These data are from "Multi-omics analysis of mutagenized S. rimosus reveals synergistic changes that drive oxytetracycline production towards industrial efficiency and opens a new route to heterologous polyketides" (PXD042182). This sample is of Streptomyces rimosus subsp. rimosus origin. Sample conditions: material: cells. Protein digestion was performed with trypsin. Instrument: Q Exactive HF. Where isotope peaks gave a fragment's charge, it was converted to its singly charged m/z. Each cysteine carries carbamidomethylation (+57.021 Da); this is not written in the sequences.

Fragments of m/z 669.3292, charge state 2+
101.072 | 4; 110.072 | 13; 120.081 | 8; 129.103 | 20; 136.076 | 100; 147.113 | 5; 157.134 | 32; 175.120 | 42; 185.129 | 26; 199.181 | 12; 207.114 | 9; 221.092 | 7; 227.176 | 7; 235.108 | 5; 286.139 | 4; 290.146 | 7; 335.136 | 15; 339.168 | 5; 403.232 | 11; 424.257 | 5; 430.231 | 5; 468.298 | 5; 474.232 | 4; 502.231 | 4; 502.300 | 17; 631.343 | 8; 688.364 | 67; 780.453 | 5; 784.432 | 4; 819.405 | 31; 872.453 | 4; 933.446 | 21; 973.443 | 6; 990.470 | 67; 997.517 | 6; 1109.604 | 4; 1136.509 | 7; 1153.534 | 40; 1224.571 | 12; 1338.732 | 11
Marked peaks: 175.12 [y1 +R] | 290.15 [y2 +D] | 403.23 [y3 +L] | 502.30 [y4 +V] | 631.34 [y5 +E] | 688.36 [y6 +G] | 819.41 [y7 +M] | 933.45 [y8 +N] | 990.47 [y9 +G] | 1153.53 [y10 +Y] | 1224.57 [y11 +A] | 185.13 [b2 +LA] | 973.44 [y9-NH3] | 1136.51 [y10-NH3] | 502.23 [b5-NH3] | 157.13 [a2] | 207.11 [int(AY-CO)] | 221.09 [int(YG)] | 235.11 [int(AY)] | 286.14 [int(GEV)] | 335.14 [int(YGN)] | 136.08 [Y immonium]
Peptide: LAYGNMGEVLDR
ID confidence: secure, 99%
Chemical formula: C57H92N16O19S | Theoretical neutral mass: 1336.6445 Da | Precursor mass error: -0.5 ppm | Cleavages seen: 11 of 11 | Taxon: Streptomyces rimosus